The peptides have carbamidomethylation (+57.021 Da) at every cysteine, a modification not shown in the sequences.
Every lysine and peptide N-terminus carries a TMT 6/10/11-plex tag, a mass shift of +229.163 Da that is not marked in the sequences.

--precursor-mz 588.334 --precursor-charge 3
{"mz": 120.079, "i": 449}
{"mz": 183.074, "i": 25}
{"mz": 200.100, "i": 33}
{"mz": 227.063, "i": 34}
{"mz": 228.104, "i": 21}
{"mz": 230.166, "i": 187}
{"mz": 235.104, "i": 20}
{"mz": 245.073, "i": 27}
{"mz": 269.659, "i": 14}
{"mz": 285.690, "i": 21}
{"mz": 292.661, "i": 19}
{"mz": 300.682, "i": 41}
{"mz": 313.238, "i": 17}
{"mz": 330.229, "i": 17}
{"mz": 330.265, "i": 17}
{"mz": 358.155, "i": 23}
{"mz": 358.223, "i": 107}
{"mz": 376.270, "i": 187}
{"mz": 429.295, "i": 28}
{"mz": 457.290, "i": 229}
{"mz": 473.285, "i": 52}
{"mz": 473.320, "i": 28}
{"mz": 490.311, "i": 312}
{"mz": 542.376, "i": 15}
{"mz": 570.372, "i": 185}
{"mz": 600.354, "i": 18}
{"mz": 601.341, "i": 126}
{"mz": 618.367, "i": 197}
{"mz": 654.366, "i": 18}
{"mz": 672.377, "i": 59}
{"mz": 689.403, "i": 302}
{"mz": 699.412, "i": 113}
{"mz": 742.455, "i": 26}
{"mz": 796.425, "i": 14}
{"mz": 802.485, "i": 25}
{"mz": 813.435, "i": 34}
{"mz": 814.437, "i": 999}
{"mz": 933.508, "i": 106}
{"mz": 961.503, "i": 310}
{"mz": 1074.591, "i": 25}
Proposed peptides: {"QVIEDFIAQNK": "99%"}
Backbone bonds with an ion: 10 of 10
Source protein: DnaJ homolog subfamily C member 16 (Dnajc16, Q80TN4)
Residues: 346-356
Protein's organism: Mus musculus
Precursor neutral mass: 1761.980 Da
Order not shown by the fragments: none
Fragment matches:
* 376.27 = y1+
* 490.31 = y2+
* 618.37 = y3+
* 689.40 = y4+
* 802.49 = y5+
* 358.22 = b1+
* 457.29 = b2+
* 570.37 = b3+
* 699.41 = b4+
* 814.44 = b5+
* 961.50 = b6+
* 1074.59 = b7+
* 473.29 = y2-NH3+
* 600.35 = y3-H2O+
* 601.34 = y3-NH3+
* 672.38 = y4-NH3+
* 796.43 = b5-H2O+
* 330.23 = a1+
* 429.30 = a2+
* 542.38 = a3+
* 933.51 = a6+
* 200.10 = internal AQ
* 227.06 = internal ED-H2O
* 245.07 = internal ED
* 358.16 = internal IED
* 120.08 = Imm-F
* 230.17 = tag ion

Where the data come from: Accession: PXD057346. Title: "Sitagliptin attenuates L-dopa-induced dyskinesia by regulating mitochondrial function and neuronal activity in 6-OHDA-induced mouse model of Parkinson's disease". The sample was taken from Mus musculus. enzyme=trypsin. These are HCD spectra acquired on Orbitrap Exploris 240.